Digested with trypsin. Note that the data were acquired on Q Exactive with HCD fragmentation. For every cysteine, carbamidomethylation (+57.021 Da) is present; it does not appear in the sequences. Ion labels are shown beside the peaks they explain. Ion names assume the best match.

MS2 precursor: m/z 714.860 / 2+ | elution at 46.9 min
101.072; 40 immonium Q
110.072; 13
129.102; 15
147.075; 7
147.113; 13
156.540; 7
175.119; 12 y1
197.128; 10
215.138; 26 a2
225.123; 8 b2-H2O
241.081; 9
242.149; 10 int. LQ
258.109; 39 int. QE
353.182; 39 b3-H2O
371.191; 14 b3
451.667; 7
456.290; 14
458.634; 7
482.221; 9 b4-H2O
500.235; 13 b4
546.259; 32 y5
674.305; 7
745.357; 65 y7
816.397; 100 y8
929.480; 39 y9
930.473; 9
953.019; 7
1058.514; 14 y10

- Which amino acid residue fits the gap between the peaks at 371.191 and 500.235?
  Gap 129.044: glutamate (E), residue mass 129.043.

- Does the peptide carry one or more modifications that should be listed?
  No, nothing to report.

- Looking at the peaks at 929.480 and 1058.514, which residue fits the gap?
  The gap is 129.034, which matches glutamate (E), residue mass 129.043.

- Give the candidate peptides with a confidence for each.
  ELQEIAAQGANER
Probability: 0.99

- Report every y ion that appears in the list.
  y1, y5, y7, y8, y9 and y10.

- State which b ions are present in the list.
  b3 and b4.

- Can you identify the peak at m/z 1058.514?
  That peak, m/z 1058.514, is y10: the last 10 residues (EIAAQGANER), charge 1+.

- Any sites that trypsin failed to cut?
  No.